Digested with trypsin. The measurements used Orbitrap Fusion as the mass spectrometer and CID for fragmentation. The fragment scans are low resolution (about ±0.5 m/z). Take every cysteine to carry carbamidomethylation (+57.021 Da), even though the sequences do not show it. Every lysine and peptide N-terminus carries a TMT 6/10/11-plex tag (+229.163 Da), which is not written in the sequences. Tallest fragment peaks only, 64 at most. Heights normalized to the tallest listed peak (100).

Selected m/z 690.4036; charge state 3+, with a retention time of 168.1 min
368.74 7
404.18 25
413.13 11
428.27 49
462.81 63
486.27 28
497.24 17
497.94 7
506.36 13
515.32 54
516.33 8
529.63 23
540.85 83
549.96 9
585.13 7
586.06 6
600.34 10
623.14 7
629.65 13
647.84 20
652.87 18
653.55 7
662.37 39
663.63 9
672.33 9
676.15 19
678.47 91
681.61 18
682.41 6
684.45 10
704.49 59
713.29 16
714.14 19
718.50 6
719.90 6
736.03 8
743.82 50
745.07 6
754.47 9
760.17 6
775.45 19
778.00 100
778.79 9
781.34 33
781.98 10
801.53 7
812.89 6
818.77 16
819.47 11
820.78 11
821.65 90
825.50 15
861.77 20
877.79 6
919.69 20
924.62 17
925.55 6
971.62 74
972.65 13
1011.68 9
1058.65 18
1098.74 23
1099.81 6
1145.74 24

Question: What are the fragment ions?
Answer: 428.27: y4; 515.32: y5 +S; 662.37: y6 +F; 775.45: y7 +L; 971.62: y9 +PV; 486.27: y9 2+; 1058.65: y10 +S; 1145.74: y11 +S; 623.14: y12 2+ +V; 754.47: b6; 825.50: b7 +A; 924.62: b8 +V; 462.81: b8 2+; 1011.68: b9 +S; 506.36: b9 2+; 1098.74: b10 +S; 549.96: b10 2+; 647.84: b12 2+ +PV; 704.49: b13 2+ +L; 778.00: b14 2+ +F; 821.65: b15 2+ +S; 919.69: b17 2+ +PV; 540.85: b10-H2O 2+; 684.45: parent-H2O 3+; 516.33: y5 iso1; 925.55: b8 iso1; 972.65: y9 iso1; 1099.81: b10 iso1

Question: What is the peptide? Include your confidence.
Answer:
  GLPLGSAVSSPVLFSPVGR (0.99)

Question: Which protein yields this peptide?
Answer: Nuclear pore complex protein Nup133 (NUP133, Q8WUM0), residues 36 to 54.

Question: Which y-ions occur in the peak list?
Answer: y4, y5, y6, y7, y9, y10, y11 and y12.